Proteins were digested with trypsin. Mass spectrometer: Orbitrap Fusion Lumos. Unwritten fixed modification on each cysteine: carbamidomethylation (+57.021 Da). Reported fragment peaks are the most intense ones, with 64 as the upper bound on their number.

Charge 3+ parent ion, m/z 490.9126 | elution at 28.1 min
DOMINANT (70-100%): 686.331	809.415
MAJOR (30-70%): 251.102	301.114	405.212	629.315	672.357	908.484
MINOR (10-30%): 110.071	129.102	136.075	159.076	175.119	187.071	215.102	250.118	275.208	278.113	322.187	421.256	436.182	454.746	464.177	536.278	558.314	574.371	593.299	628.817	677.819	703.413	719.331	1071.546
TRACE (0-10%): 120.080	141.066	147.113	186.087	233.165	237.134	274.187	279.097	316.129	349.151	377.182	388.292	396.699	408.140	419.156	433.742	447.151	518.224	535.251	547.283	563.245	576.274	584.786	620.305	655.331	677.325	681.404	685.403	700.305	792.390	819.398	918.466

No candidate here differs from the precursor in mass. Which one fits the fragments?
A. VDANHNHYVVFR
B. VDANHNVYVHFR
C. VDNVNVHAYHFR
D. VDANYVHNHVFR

D, VDANYVHNHVFR.

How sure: confident
Ions assigned:
175.119: y1
322.187: y2
421.256: y3
558.314: y4
672.357: y5
809.415: y6
405.212: y6++
908.484: y7
454.746: y7++
1071.546: y8
536.278: y8++
593.299: y9++
628.817: y10++
686.331: y11++
215.102: b2
563.245: b5
655.331: y5-NH3
792.390: y6-NH3
396.699: y6-NH3++
584.786: y9-NH3++
620.305: y10-NH3++
677.325: y11-H2O++
677.819: y11-NH3++
535.251: a5
159.076: internal-DA-CO
186.087: internal-AN
187.071: internal-DA
237.134: internal-VH
250.118: internal-NY-CO
278.113: internal-NY
301.114: internal-DAN
349.151: internal-ANY
377.182: internal-NYV
464.177: internal-DANY
110.071: immonium H
120.080: immonium F
136.075: immonium Y
629.315: y10++ iso1
Likely interfering peptide: DYEWIKK, 2+, precursor 491.25. Ions: y1 147.113, y2 275.208, b2 279.097, y3 388.292, b3 408.140, y4 574.371, y5 703.413